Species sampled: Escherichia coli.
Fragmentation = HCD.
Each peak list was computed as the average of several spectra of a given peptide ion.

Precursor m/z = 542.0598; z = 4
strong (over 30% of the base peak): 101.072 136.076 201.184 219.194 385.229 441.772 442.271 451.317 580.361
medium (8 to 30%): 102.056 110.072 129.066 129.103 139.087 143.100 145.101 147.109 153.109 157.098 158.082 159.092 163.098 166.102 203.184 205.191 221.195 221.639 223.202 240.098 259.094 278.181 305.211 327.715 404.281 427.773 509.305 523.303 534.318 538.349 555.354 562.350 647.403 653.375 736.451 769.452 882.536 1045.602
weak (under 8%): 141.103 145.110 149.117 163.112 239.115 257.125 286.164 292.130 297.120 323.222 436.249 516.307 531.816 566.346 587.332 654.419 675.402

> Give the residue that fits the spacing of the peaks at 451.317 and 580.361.
A residue mass of 129.043, that of glutamate (E), matches the observed gap of 129.044.

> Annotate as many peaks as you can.
451.317 → y1
580.361 → y2
736.451 → y4
442.271 → b1
221.639 → b1 2+
555.354 → b2
278.181 → b2 2+
654.419 → b3
327.715 → b3 2+
769.452 → b4
385.229 → b4 2+
882.536 → b5
441.772 → b5 2+
1045.602 → b6
523.303 → b6 2+
587.332 → b7 2+
562.350 → y2-H2O
129.103 → int GV-CO
157.098 → int GV
257.125 → int QQ
292.130 → int YQ
101.072 → Imm-Q
102.056 → Imm-E
110.072 → Imm-H
136.076 → Imm-Y
305.211 → intact tag

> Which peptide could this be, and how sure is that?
{"(+304.21)-HLVDLYQQQGVEK(+304.21)": 0.99}

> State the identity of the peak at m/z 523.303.
It is b6 2+ at m/z 523.303: the first 6 residues (HLVDLY), charge 2+.